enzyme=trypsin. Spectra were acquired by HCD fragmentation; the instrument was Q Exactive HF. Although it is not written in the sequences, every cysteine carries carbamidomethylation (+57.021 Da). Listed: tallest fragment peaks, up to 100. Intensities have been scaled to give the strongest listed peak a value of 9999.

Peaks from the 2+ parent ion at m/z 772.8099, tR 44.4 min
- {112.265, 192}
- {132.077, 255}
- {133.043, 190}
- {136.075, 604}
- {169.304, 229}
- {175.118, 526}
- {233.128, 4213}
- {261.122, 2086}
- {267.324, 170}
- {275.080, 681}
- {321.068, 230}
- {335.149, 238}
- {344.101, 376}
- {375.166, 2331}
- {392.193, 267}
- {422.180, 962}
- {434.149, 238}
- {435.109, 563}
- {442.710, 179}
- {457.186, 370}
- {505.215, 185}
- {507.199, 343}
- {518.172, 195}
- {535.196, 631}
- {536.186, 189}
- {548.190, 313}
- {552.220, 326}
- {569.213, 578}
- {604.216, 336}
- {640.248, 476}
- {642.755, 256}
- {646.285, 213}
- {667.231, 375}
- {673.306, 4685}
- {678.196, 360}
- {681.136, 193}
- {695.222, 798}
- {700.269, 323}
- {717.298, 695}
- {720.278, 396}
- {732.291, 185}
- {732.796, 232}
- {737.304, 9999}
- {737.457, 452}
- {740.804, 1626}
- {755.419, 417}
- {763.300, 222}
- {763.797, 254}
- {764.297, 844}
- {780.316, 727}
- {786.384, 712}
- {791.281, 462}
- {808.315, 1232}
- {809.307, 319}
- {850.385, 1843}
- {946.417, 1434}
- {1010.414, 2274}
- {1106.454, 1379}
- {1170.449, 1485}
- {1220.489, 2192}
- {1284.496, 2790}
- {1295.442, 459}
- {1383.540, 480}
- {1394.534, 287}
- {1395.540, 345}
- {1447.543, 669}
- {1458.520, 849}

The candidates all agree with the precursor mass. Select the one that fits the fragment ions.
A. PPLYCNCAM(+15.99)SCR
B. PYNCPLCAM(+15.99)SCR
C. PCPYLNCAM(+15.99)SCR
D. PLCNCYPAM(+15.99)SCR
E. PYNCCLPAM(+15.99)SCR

E = PYNCCLPAM(+15.99)SCR. b and y ions with a match: 6 for A, 14 for B, 6 for C, 8 for D and 17 for E.

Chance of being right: 99%
Peak assignments:
- C(cam) immonium, 133.043
- Y immonium, 136.075
- y1, 175.118
- a2, 233.128
- b2, 261.122
- int(NC), 275.080
- int(CC), 321.068
- y2, 335.149
- b3, 375.166
- y3, 422.180
- int(CCL), 434.149
- int(NCC), 435.109
- y4-CH4SO, 505.215
- a4, 507.199
- b4-NH3, 518.172
- b4, 535.196
- int(NCCL), 548.190
- y4, 569.213
- y5, 640.248
- y10++, 642.755
- a5, 667.231
- y6-CH4SO, 673.306
- b5-NH3, 678.196
- b5, 695.222
- y6-NH3, 720.278
- y6, 737.304
- parent-CH4SO++, 740.804
- parent-H2O++, 763.797
- parent-NH3++, 764.297
- a6, 780.316
- y7-CH4SO, 786.384
- b6-NH3, 791.281
- b6, 808.315
- y7, 850.385
- y8-CH4SO, 946.417
- y8, 1010.414
- y9-CH4SO, 1106.454
- y9, 1170.449
- y10-CH4SO, 1220.489
- y10, 1284.496
- y11, 1447.543